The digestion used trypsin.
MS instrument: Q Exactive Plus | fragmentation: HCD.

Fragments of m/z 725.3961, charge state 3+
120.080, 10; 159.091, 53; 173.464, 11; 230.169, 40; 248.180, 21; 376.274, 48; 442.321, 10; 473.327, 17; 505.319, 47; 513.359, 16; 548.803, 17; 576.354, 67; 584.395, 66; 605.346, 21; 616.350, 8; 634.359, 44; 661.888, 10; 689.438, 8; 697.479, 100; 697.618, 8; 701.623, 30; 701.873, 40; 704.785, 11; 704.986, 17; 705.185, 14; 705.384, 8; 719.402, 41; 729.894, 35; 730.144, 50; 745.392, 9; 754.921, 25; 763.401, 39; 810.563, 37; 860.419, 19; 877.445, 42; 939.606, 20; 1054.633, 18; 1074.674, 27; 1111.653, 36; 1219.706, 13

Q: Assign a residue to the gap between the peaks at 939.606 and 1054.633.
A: A difference of 115.027 is observed; it matches asparagine (N) with deamidation, residue mass 115.027.

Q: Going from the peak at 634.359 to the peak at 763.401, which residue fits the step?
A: The gap equals 129.042 and corresponds to glutamate (E), which has a residue mass of 129.043.

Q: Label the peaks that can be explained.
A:
- 376.274: y1 +K[+229.1629]
- 505.319: y2 +E
- 634.359: y3 +E
- 763.401: y4 +E
- 877.445: y5 +N
- 442.321: b2 +[+229.1629]-VL
- 513.359: b3 +A
- 584.395: b4 +A
- 697.479: b5 +I
- 810.563: b6 +L
- 939.606: b7 +E
- 1054.633: b8 +N[+0.9840]
- 1111.653: b9 +G
- 616.350: y3-18
- 745.392: y4-18
- 860.419: y5-17
- 159.091: imm(W)
- 230.169: cleaved tag

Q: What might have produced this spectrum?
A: [+229.1629]-VLAAILEN[+0.9840]GWNEEEK[+229.1629]
Certainty: confident, 99%